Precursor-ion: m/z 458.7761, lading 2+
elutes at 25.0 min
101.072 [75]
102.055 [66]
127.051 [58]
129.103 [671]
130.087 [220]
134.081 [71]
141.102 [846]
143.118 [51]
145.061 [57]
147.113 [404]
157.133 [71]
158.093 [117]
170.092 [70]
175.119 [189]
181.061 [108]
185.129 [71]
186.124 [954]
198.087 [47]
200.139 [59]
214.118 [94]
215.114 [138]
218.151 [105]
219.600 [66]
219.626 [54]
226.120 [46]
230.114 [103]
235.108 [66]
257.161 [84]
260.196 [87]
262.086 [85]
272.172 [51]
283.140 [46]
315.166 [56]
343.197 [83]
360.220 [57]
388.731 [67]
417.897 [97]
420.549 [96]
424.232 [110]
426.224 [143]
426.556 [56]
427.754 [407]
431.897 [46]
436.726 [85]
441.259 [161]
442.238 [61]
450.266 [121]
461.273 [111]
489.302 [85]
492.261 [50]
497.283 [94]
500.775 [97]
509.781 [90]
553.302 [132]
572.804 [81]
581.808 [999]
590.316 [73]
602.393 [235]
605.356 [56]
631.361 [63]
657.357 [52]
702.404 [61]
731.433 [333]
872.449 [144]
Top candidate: (cam)-KELTQIK
Confidence: 0.65
Other possibilities: K(cam)ELTQIK, probability 0.25
Measured neutral mass: 915.538 Da
What each peak is for the leading candidate: 147.113 -> y(1) | 260.196 -> y(2) | 489.302 -> y(4) | 602.393 -> y(5) | 731.433 -> y(6) | 186.124 -> b(1) | 315.166 -> b(2) | 657.357 -> b(5) | 129.103 -> y(1)-H2O | 130.087 -> y(1)-NH3 | 450.266 -> parent-NH3^2 | 343.197 -> internal LTQ | 101.072 -> immonium Q | 102.055 -> immonium E

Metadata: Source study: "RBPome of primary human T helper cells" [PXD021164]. The sample derives from Homo sapiens. Conditions of this sample: material: CD4+ T helper cells (TH0 culture); treatment: UV crosslinking; extract: oligo-dT RNA interactome capture eluate, RNase treated. Proteolysis was carried out with trypsin. Note that the data were acquired on Q Exactive HF with HCD fragmentation.